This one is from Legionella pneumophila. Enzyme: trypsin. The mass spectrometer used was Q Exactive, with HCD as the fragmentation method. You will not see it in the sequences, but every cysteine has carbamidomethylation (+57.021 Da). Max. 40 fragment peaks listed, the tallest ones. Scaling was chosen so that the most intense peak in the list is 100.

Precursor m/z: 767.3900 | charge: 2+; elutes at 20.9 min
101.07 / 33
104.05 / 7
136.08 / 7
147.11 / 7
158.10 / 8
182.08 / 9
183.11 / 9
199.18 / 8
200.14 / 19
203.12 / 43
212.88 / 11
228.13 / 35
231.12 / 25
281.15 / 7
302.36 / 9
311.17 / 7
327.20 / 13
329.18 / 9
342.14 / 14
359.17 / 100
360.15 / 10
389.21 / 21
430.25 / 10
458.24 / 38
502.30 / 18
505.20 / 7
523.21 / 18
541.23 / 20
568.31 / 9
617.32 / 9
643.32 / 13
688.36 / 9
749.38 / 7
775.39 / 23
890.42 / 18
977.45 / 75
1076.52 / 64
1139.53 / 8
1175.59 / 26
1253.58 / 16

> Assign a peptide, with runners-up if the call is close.
MVQVVSDSADLNQK
P(correct): 0.90

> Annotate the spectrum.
{"y1": 147.11, "y3": 389.21, "y4": 502.30, "y5": 617.32, "y6": 688.36, "y7": 775.39, "y8": 890.42, "y9": 977.45, "y10": 1076.52, "y11": 1175.59, "b2": 231.12, "b3": 359.17, "b4": 458.24, "y12-18^2+": 643.32, "a2": 203.12, "a4": 430.25, "int VQ-28": 200.14, "int VQ": 228.13, "int VQV": 327.20, "Imm-Q": 101.07, "Imm-M": 104.05}

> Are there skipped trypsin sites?
Missed sites: 0.